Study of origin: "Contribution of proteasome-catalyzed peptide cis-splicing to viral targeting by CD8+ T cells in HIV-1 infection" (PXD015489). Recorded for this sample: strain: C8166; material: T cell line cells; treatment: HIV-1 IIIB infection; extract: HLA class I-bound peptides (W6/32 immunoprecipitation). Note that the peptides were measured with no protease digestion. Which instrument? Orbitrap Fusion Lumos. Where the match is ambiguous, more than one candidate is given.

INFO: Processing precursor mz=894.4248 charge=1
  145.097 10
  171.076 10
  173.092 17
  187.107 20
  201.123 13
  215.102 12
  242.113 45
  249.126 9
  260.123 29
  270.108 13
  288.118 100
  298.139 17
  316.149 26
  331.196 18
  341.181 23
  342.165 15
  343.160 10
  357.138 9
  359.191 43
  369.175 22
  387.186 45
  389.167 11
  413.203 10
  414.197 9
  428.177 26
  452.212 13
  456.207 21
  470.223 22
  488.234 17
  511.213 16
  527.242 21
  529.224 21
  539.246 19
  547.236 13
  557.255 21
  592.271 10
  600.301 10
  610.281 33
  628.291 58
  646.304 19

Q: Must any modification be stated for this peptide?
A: None to report.

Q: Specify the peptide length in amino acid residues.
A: 9 residues in total.

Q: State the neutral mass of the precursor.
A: Neutral mass: 893.418 Da; formula: (m/z − 1.00728) × 1.

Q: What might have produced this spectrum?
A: TADVTSAVM
Est. probability: 0.99
Next best: n/a

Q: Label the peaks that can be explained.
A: [(249.126, "y2"), (173.092, "b2"), (288.118, "b3"), (387.186, "b4"), (488.234, "b5"), (646.304, "b7"), (369.175, "b4-H2O"), (470.223, "b5-H2O"), (557.255, "b6-H2O"), (628.291, "b7-H2O"), (145.097, "a2"), (260.123, "a3"), (359.191, "a4"), (187.107, "int DV-CO"), (201.123, "int VT"), (215.102, "int DV"), (298.139, "int DVT-H2O"), (316.149, "int DVT")]

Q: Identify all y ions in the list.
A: y2.

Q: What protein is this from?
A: SCY1-like protein 2 (SCYL2, Q6P3W7), residues 16 to 24.